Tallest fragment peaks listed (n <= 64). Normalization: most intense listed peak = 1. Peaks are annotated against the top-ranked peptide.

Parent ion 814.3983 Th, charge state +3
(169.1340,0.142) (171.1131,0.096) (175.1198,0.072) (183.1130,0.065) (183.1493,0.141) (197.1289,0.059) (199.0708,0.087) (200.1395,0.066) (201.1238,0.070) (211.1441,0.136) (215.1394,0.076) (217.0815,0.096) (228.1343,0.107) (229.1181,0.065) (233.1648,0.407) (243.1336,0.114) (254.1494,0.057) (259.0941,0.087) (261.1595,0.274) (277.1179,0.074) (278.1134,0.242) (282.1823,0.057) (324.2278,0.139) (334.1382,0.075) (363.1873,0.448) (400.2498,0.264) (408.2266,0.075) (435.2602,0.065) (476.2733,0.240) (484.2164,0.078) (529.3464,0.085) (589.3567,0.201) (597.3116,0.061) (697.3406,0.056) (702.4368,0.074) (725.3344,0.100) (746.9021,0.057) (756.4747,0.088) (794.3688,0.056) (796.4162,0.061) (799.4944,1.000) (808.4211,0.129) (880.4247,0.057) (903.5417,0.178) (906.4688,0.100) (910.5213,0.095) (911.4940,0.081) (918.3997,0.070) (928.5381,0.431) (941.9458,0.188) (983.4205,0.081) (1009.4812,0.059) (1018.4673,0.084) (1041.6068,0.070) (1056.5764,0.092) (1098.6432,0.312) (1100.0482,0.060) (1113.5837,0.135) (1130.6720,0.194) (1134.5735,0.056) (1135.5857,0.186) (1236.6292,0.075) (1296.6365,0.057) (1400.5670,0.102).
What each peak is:
internal GL: 171.1131
internal IS-H2O: 183.1130
internal PL-CO: 183.1493
internal ES-H2O: 199.0708
internal IS: 201.1238
internal PL: 211.1441
internal LE-CO: 215.1394
internal ES: 217.0815
a2: 233.1648
internal LE: 243.1336
internal EE: 259.0941
b2: 261.1595
internal FE: 277.1179
internal PLL: 324.2278
internal FEG: 334.1382
y3: 363.1873
y7^2: 400.2498
b3: 408.2266
y4: 476.2733
y5: 589.3567
a6: 697.3406
y6: 702.4368
b6: 725.3344
y7: 799.4944
y8-H2O: 910.5213
y8: 928.5381
b8: 983.4205
y10: 1098.6432
b13: 1400.5670
Likeliest peptide: FIFEGMEESGSEGLEPLLISEK (almost certain)
Modified residues: none
Molecular formula: C109H169N23O38S
Bond coverage: 12 of 21
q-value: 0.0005
Source protein: Peptidase M20 dimerisation domain-containing protein (PSYICH_LOCUS504, A0A9P0CKF8)
Position in protein: 163-184
Organism: Psylliodes chrysocephalus
Measured neutral mass: 2440.173 Da

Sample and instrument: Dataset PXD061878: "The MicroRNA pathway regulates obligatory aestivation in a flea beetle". Species of origin: Psylliodes chrysocephalus. Proteins were cut into peptides with trypsin. Acquisition details: instrument Q Exactive, fragmentation HCD.